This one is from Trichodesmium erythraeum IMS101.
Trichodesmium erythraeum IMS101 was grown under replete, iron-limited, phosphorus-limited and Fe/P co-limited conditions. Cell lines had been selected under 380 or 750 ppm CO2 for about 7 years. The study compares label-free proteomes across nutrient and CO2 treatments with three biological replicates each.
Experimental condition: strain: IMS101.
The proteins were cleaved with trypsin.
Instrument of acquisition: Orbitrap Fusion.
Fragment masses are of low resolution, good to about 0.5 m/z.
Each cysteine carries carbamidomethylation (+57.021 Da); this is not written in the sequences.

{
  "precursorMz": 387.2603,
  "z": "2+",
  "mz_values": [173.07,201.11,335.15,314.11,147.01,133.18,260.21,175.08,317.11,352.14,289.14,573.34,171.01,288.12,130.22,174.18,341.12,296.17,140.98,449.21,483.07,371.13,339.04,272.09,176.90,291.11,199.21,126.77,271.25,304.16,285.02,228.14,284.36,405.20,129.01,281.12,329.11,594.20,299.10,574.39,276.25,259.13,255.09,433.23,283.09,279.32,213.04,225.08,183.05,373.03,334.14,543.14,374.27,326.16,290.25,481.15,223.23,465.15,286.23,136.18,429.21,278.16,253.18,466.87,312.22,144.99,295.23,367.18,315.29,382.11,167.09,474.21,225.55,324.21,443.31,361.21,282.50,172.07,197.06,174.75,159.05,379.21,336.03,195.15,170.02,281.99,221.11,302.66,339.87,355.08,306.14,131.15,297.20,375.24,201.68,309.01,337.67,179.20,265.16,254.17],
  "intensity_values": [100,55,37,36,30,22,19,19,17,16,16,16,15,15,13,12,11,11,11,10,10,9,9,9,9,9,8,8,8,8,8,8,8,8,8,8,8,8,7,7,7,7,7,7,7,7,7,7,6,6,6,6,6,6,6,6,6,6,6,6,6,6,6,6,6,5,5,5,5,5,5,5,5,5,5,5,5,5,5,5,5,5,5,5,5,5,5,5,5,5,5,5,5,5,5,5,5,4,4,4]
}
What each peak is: 173.07 -> a(2), 201.11 -> b(2), 147.01 -> y(1), 260.21 -> y(2), 573.34 -> y(5), 288.12 -> b(3), 574.39 -> y(5) 13C, 183.05 -> b(2)-H2O
Best match: SLSILLK (very likely)
Modified residues: none
Molecular formula: C36H68N8O10
Calculated monoisotopic mass: 772.5058 Da
Matched intensity: 25%
Neutral mass: 772.506 Da
Order not shown by the fragments: S1-L2